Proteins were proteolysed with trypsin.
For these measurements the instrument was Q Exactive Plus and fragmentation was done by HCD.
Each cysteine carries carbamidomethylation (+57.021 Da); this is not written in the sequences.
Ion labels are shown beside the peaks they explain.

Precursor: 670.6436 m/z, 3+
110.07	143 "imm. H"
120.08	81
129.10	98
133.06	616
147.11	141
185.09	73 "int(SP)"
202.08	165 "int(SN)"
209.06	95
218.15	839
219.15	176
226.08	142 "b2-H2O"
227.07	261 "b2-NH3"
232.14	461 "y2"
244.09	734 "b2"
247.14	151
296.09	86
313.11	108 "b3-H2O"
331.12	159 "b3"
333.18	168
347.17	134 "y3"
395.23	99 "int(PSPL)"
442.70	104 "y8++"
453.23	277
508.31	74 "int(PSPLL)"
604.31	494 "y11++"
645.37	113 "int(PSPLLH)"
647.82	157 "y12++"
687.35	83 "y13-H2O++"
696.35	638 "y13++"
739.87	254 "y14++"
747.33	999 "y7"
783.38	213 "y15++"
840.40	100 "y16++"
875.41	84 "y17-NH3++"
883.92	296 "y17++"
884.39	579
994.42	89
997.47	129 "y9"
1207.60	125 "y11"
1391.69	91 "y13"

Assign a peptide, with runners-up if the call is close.
DQSNSSPSPLLHPTSDDGR, high, 99%

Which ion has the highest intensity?
At m/z 747.33: y7, corresponding to the last 7 residues (PTSDDGR), charge 1+.